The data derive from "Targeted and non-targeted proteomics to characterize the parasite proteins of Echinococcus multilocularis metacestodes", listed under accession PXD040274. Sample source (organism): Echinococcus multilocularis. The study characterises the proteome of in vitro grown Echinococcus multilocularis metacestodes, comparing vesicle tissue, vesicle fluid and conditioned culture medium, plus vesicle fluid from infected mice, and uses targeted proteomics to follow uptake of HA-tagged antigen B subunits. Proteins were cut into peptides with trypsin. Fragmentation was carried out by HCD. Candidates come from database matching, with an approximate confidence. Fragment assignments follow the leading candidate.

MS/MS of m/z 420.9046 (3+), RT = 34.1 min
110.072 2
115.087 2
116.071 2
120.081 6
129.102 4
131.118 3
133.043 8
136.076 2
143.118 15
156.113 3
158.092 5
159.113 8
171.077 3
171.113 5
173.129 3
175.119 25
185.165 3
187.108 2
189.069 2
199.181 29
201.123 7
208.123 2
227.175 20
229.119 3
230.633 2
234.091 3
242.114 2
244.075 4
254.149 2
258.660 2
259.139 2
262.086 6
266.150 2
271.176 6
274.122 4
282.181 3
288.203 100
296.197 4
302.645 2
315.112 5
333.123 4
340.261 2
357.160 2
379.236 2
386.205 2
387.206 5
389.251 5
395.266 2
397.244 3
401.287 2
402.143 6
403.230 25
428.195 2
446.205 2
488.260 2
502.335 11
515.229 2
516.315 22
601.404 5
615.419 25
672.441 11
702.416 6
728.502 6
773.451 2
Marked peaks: [(133.043, "imm. C(cam)"), (158.092, "y1-NH3"), (159.113, "int(SV-CO)"), (175.119, "y1"), (187.108, "int(SV)"), (199.181, "a2"), (201.123, "int(LD-CO)"), (227.175, "b2"), (229.119, "int(LD)"), (234.091, "int(C(+57.02)T-CO)"), (244.075, "int(C(+57.02)T-H2O)"), (258.660, "y4++"), (262.086, "int(C(+57.02)T)"), (271.176, "y2-NH3"), (274.122, "int(LC(+57.02))"), (288.203, "y2"), (315.112, "int(C(+57.02)TA-H2O)"), (333.123, "int(C(+57.02)TA)"), (386.205, "y3-NH3"), (387.206, "b3"), (403.230, "y3"), (446.205, "int(LC(+57.02)TA)"), (516.315, "y4"), (702.416, "y6"), (773.451, "y7")]
Best match: ILC(+57.02)TASVLDIR
P(correct): 99%
Mods: carbamidomethylation on C3
Formula: C54H97N15O17S
Theoretical neutral mass: 1259.6908 Da
Mass error: +1.0 ppm
Matched intensity: 65%
Organism: Echinococcus multilocularis
Neutral mass: 1259.692 Da